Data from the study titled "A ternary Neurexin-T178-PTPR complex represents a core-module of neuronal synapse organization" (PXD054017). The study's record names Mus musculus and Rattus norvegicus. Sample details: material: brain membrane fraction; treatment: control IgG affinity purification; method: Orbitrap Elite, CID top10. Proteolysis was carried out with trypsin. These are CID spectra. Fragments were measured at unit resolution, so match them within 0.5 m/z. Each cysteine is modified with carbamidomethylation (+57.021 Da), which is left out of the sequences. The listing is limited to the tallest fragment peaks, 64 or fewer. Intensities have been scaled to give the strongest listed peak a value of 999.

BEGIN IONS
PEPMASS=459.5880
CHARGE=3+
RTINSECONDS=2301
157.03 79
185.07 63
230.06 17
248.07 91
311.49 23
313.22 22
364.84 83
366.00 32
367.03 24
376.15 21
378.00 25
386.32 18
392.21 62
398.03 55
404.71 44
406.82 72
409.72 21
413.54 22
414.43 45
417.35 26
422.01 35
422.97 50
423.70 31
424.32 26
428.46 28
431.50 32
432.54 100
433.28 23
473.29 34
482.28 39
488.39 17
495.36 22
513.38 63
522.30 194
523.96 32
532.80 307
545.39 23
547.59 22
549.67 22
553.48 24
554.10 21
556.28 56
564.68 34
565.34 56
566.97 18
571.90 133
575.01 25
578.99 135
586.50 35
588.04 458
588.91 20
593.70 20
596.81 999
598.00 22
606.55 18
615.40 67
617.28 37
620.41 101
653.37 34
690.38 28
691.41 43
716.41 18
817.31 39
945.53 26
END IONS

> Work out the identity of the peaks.
185.07 -> b2, 248.07 -> y2, 313.22 -> b3, 376.15 -> y6++, 432.54 -> y7++, 482.28 -> y8++, 513.38 -> b5, 532.80 -> y9++, 565.34 -> b10++, 588.04 -> y10-H2O++, 596.81 -> y10++, 653.37 -> y11++

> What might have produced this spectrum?
ALQTVIEMKDTK - 99%

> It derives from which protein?
ERC protein 2 (Erc2, Q6PH08, Mus musculus), residues 375 to 386 (other genes whose proteins hold it: 2).

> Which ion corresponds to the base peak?
m/z 596.81 corresponds to y10++, i.e. the last 10 residues (QTVIEMKDTK), charge 2+.

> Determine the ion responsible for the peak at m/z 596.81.
The signal at m/z 596.81 is annotated y10++: the last 10 residues (QTVIEMKDTK), charge 2+.